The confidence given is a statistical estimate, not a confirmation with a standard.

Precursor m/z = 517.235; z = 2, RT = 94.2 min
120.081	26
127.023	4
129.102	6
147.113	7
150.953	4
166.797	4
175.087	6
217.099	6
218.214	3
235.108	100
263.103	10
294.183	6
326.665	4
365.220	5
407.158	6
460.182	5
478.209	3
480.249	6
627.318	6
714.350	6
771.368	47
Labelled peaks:
m/z 147.113: y1
m/z 294.183: y2
m/z 365.220: y3
m/z 480.249: y4
m/z 627.318: y5
m/z 714.350: y6
m/z 771.368: y7
m/z 263.103: b2
m/z 407.158: b4
m/z 129.102: y1-H2O
m/z 235.108: a2
m/z 120.081: F immonium
ID: DFGSFDAFK
Confidence in the match: near certain, 99%
Mods: none
Matched intensity: 86%
Bond coverage: 7 of 8
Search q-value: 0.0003
Measured neutral mass: 1032.455 Da
Stretches of unproven order: D1-F2

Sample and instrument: The study covers Ramazzottius varieornatus and Hypsibius exemplaris. Sample details: material: storage cells; treatment: starved 48 h. Cleaved with trypsin. Run on Orbitrap Exploris 480, fragmented with HCD.